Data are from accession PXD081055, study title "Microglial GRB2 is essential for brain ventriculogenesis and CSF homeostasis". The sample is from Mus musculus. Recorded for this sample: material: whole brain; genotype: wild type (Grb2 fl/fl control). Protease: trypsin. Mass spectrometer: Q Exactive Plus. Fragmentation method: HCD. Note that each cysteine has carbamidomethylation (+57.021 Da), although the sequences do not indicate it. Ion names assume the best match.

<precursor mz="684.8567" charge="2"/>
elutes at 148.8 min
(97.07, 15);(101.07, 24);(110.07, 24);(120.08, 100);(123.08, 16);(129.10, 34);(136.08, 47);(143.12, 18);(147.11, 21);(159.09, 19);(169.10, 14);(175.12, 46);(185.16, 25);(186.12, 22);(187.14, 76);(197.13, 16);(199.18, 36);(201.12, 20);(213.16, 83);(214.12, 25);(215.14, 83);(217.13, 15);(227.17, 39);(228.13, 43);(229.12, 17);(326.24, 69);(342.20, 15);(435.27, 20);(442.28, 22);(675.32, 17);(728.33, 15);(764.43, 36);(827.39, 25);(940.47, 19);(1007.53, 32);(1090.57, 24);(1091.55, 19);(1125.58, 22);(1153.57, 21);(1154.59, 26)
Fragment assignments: {"175.12": "y1+", "435.27": "y3+", "764.43": "y6+", "1007.53": "y8+", "215.14": "b2+", "1090.57": "y9-CH4SO+", "197.13": "b2-H2O+", "187.14": "a2+", "120.08": "immonium F", "159.09": "immonium W"}
Likeliest peptide: TIM[+15.9949]GWTLDFLR - 90%
Formula: C63H97N15O17S; Monoisotopic mass: 1367.6908 Da; Error: +5.9 ppm; Matched intensity: 36%; Bonds covered: 5 of 10; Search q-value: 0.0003; Organism: Mus musculus; Measured neutral mass: 1367.699 Da